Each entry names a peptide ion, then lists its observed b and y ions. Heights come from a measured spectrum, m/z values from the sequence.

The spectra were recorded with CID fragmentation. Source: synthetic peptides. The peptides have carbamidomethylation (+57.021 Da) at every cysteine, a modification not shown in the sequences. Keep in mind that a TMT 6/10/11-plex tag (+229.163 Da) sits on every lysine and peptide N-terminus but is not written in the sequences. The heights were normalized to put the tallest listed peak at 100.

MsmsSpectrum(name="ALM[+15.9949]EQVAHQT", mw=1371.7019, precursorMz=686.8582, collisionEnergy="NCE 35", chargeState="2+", mzs=np.array([1125.5924, 988.5335, 917.4964, 818.4280, 627.3291, 563.2999, 561.3268, 555.2885, 536.7582, 456.2201, 385.1830, 342.1772, 248.1241]), intensities=np.array([10, 33, 13, 5, 100, 27, 3, 8, 2, 5, 30, 2, 3]), ann=["b8", "b7", "b6", "b5", "b9(2+)", "b8(2+)", "b3", "y5", "y9(2+)", "y4", "y3", "y6(2+)", "y2"])

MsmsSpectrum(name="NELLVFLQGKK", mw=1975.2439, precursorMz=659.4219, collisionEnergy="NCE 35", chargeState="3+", mzs=np.array([1277.8346, 1243.7247, 1186.7034, 1178.7661, 1058.6448, 1031.6978, 945.5607, 918.6136, 817.0263, 800.9950, 798.4922, 790.5551, 752.5050, 733.5336, 699.4238, 695.9630, 639.4209, 589.8867, 586.3398, 516.3525, 473.2557, 459.8105, 395.7812, 376.2757, 367.2704, 344.2131]), intensities=np.array([5, 2, 7, 13, 16, 20, 46, 33, 19, 30, 80, 59, 100, 10, 65, 43, 66, 73, 50, 50, 49, 31, 37, 34, 3, 15]), ann=["y7", "b9", "b8", "y6", "b7", "y5", "b6", "y4", "y10(2+)", "b10(2+)", "b5", "y3", "y9(2+)", "y2", "b4", "y8(2+)", "y7(2+)", "y6(2+)", "b3", "y5(2+)", "b2", "y4(2+)", "y3(2+)", "y1", "y2(2+)", "b1"])

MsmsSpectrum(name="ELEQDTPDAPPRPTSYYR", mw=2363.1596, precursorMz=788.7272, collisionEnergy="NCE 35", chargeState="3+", mzs=np.array([1419.7015, 1228.5895, 1157.5524, 1095.5312, 1039.5320, 1003.4843, 946.9423, 945.4727, 882.4210, 844.4250, 760.8782, 729.3980, 710.3544, 661.8280, 604.3146, 601.3395, 568.7960, 472.2969, 359.2128]), intensities=np.array([2, 2, 37, 11, 13, 7, 7, 7, 4, 50, 50, 4, 2, 4, 100, 7, 7, 2, 4]), ann=["y12", "b9", "b8", "b17(2+)", "y8", "y17(2+)", "y16(2+)", "b6", "y15(2+)", "b5", "y13(2+)", "b4", "y12(2+)", "y11(2+)", "y10(2+)", "b3", "y9(2+)", "b2", "b1"])

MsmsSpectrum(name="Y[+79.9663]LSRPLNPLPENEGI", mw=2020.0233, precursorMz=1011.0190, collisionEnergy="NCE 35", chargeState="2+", mzs=np.array([1589.8290, 1548.8380, 1435.7540, 1363.7336, 1348.7219, 1250.6495, 1192.6208, 1153.5968, 1095.5681, 1039.5540, 982.4840, 945.4716, 926.4698, 916.9609, 868.4411, 852.4396, 829.4171, 795.4182, 774.9227, 771.3883, 730.8969, 718.3806, 682.3705, 673.3160, 658.3043, 625.8284, 586.2839, 577.3021, 561.2515, 473.1999, 432.2089]), intensities=np.array([3, 7, 10, 100, 5, 4, 25, 67, 3, 22, 20, 32, 9, 86, 44, 36, 52, 50, 3, 6, 9, 4, 60, 8, 89, 5, 7, 8, 2, 11, 3]), ann=["b11", "y14", "y13", "b9", "y12", "b8", "y11", "b7", "y10", "b6", "y9", "b14(2+)", "b5", "b13(2+)", "y8", "b12(2+)", "b4", "b11(2+)", "y14(2+)", "y7", "b10(2+)", "y13(2+)", "b9(2+)", "b3", "y6", "b8(2+)", "b2", "b7(2+)", "y5", "b1", "y4"])

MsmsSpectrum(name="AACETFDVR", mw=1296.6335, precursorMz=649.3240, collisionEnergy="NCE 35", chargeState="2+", mzs=np.array([1123.5292, 1024.4607, 997.4407, 926.4036, 909.4338, 762.3654, 661.3177, 637.3304, 532.2751, 372.2444, 301.2073, 274.1874]), intensities=np.array([3, 100, 3, 2, 2, 2, 4, 4, 2, 2, 2, 60]), ann=["b8", "b7", "y8", "y7", "b6", "b5", "b4", "y5", "b3", "b2", "b1", "y2"])

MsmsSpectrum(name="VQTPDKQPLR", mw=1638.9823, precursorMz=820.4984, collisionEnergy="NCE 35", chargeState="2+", mzs=np.array([1465.8779, 1311.7582, 1255.7411, 1183.6996, 1127.6825, 1082.6520, 985.5992, 870.5723, 770.4246, 733.4426, 676.9006, 656.3828, 628.3741, 592.3535, 564.3448, 558.3448, 541.8296, 513.3143, 457.2972, 435.7898, 385.2558, 329.2386]), intensities=np.array([10, 18, 8, 14, 6, 26, 3, 100, 95, 13, 5, 8, 9, 5, 1, 17, 5, 4, 17, 13, 5, 12]), ann=["b9", "y9", "b7", "y8", "b6", "y7", "y6", "y5", "b5", "b9(2+)", "b8(2+)", "y9(2+)", "b7(2+)", "y8(2+)", "b6(2+)", "b3", "y7(2+)", "y4", "b2", "y5(2+)", "y3", "b1"])

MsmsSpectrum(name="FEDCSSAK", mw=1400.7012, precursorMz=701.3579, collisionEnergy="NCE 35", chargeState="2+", mzs=np.array([1026.4399, 1025.4771, 955.4029, 896.4345, 868.3708, 781.4075, 621.3082, 534.3448, 506.2812, 447.3128, 377.2386, 376.2757]), intensities=np.array([12, 20, 7, 25, 9, 88, 100, 10, 20, 8, 10, 16]), ann=["b7", "y7", "b6", "y6", "b5", "y5", "b3", "y3", "b2", "y2", "b1", "y1"])